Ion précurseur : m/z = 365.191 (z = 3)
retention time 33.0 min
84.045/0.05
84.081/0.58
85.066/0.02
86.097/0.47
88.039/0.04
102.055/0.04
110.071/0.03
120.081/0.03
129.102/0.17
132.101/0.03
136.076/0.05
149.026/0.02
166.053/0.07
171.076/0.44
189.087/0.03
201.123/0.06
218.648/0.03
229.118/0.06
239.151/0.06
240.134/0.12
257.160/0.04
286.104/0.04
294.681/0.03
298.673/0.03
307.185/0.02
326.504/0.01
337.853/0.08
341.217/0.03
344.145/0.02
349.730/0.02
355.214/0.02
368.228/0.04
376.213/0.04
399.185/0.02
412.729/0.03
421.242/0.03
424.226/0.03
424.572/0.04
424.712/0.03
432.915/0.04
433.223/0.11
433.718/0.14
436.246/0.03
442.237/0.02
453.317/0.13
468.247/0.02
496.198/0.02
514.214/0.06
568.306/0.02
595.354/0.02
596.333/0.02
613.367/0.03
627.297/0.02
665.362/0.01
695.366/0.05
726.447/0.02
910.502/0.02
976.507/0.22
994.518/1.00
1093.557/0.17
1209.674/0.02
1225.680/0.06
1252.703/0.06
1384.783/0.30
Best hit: KQKIDLDSM[+15.9949] (confident, 99%)
Intensity explained: 35%
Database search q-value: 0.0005
Neutral mass: 1092.551 Da
Labelled peaks: imm K-NH3 = 84.081 | imm L/I = 86.097 | p = 1093.557 | b2-NH3 = 240.134 | y1 = 166.053 | b2-H2O = 239.151 | imm Q-NH3 = 84.045 | y1-CH4SO = 102.055 | b2 = 257.160 | imm D = 88.039 | b3-NH3 = 368.228 | b5-NH3 2+ = 298.673 | b7 2+ = 421.242 | y2-CH4SO = 189.087 | b5 = 613.367 | b2-H2O 2+ = 120.081 | b7-NH3 2+ = 412.729 | b6-NH3 2+ = 355.214 | b5 2+ = 307.185 | b5-NH3 = 596.333 | b5-H2O = 595.354 | b8-H2O = 910.502 | b6 = 726.447

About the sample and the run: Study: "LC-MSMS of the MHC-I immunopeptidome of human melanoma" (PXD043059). This sample is of Homo sapiens origin. The spectra come from peptides that were not subjected to protease digestion. Analysis was carried out on orbitrap.